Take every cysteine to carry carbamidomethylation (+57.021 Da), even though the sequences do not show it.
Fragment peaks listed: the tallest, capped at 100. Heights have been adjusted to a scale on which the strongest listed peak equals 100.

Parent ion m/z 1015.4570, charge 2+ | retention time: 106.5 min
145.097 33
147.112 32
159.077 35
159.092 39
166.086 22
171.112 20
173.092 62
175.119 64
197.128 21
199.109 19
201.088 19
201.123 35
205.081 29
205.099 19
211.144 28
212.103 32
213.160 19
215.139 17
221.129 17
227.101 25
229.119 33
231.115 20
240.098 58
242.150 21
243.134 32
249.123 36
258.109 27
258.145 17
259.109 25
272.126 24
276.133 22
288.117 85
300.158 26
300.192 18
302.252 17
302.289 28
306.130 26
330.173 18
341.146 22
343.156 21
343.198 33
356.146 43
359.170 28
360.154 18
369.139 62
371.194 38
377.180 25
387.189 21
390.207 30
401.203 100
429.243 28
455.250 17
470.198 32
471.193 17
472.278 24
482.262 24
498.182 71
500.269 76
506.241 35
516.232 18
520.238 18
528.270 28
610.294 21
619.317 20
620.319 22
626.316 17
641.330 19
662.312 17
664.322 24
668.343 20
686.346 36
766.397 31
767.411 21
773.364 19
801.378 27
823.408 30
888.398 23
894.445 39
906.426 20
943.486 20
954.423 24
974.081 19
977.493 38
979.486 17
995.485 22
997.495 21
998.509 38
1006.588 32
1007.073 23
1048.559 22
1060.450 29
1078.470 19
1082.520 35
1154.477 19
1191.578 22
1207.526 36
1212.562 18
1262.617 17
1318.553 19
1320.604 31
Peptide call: TGELVWDSGDFIEQFTAD (99%)
Modified residues: none
Chemical formula: C91H128N20O33
Theoretical neutral mass: 2028.8953 Da
Mass error: +2.1 ppm
Explained intensity: 25%
Bond coverage: 12 of 17
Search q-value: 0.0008
Measured neutral mass: 2028.899 Da
Stretches of unproven order: T1-G2, G9-D10, E13-F15, A17-D18
Peak assignments:
y2: 205.081
y3: 306.130
b2: 159.077
b3: 288.117
b4: 401.203
b5: 500.269
b6: 686.346
b7: 801.378
b8: 888.398
b10: 1060.450
b11: 1207.526
b12: 1320.604
b5-H2O: 482.262
b6-H2O: 668.343
a5: 472.278
int(QFT-H2O): 359.170
int(IEQ): 371.194
int(QFT): 377.180
imm(W): 159.092

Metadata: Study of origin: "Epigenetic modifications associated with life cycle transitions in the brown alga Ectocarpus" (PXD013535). The sample material stems from Ectocarpus siliculosus. The sample: strain: Ec32; material: histones from isolated nuclei; extract: acid-extracted histones, SDS-PAGE gel band, protease digest. Enzymatic digestion was performed using trypsin. The instrument in this experiment was Q Exactive HF-X; ions were fragmented by HCD.